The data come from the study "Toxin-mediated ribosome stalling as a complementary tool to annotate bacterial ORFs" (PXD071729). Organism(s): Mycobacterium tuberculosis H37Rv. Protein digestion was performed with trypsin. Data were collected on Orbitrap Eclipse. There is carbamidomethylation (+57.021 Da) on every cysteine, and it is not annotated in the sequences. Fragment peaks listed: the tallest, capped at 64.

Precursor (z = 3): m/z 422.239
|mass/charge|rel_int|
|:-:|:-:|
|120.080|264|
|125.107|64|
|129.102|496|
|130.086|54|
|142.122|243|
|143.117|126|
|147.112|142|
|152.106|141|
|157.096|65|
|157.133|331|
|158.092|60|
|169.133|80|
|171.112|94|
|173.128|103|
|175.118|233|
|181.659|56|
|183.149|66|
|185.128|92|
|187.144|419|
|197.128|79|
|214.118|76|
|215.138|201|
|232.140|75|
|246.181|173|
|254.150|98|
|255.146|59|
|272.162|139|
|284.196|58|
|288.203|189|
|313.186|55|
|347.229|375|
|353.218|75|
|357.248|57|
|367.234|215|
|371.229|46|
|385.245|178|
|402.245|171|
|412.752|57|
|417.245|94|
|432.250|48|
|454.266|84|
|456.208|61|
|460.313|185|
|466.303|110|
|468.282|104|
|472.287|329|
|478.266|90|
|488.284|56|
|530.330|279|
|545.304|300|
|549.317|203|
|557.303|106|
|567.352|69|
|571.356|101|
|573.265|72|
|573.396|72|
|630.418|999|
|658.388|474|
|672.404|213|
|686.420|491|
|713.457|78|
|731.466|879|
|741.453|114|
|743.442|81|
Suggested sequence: VVNPLGQPIDGR, probable
Modifications: none | Molecular formula: C55H93N17O17 | Calculated monoisotopic mass: 1263.6935 Da | Intensity explained: 5% | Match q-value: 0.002 | From protein: ATP synthase subunit alpha (atpA, P9WPU7) | Species: Mycobacterium tuberculosis | Neutral mass: 1263.695 Da | Stretches of unproven order: V1-N3, P4-Q7, P8-D10
Labelled peaks: 158.092 -> y(1)-NH3, 175.118 -> y(1), 232.140 -> y(2), 313.186 -> b(3), 557.303 -> y(5)
Likely interfering peptide: LTGLITVK, 2+, precursor 422.78. Ions: 147.112 -> y(1), 215.138 -> b(2), 246.181 -> y(2), 272.162 -> b(3), 347.229 -> y(3), 385.245 -> b(4), 460.313 -> y(4), 573.396 -> y(5), 630.418 -> y(6), 731.466 -> y(7)